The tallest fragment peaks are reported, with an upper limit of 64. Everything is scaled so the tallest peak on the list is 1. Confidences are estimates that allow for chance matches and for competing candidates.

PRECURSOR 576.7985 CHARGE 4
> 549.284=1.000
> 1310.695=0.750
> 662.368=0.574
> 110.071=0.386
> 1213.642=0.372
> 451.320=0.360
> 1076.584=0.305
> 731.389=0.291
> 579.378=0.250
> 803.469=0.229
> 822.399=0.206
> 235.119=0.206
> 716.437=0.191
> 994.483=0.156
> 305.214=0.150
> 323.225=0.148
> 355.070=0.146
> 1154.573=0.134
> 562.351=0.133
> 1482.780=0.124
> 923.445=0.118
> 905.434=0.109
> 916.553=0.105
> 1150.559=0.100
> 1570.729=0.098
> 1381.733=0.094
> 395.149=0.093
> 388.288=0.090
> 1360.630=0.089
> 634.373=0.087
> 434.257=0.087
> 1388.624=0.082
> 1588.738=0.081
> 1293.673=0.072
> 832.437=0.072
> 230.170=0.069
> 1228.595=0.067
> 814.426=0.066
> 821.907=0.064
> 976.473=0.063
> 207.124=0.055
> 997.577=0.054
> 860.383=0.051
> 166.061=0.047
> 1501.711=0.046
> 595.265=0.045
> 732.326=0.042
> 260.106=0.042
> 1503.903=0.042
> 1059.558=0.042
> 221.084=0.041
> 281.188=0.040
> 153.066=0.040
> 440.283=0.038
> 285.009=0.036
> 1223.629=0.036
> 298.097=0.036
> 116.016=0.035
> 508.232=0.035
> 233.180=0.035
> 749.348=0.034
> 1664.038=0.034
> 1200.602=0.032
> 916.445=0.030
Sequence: [+304.2071]-EDIC[+57.0215]TAPHC[+57.0215]ISHQK[+304.2071] (99%)
Monoisotopic mass: 2303.1648 Da; Mass error: +0.1 ppm; Cleavages seen: 13 of 13; Species: Rattus norvegicus
Marked peaks: 110.07: imm(H), 207.12: PH-CO internal, 235.12: PH internal, 298.10: HC[+57.0215] internal, 305.21: whole tag, 395.15: PHC[+57.0215] internal, 434.26: b1, 451.32: y1, 508.23: PHC[+57.0215]I internal, 549.28: b2, 562.35: y2-NH3, 579.38: y2, 595.27: PHC[+57.0215]IS internal, 634.37: a3, 662.37: b3, 716.44: y3, 732.33: PHC[+57.0215]ISH internal, 803.47: y4, 821.91: y11++, 822.40: b4, 905.43: b5-H2O, 916.55: y5, 923.45: b5, 976.47: b6-H2O, 994.48: b6, 1059.56: y6-NH3, 1076.58: y6, 1200.60: a8, 1213.64: y7, 1228.60: b8, 1293.67: y8-NH3, 1310.70: y8, 1360.63: a9, 1381.73: y9, 1388.62: b9, 1482.78: y10, 1501.71: b10, 1570.73: b11-H2O, 1588.74: b11

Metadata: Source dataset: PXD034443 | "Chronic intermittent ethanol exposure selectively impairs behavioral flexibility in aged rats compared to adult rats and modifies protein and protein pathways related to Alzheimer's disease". Sample from Rattus norvegicus. Recorded for this sample: material: hippocampus; time: young adult (8 weeks old at start); tmt mix: ethanol gavage and water gavage rats; fraction: 20. Digestion protease: trypsin. Acquisition was done on Q Exactive HF.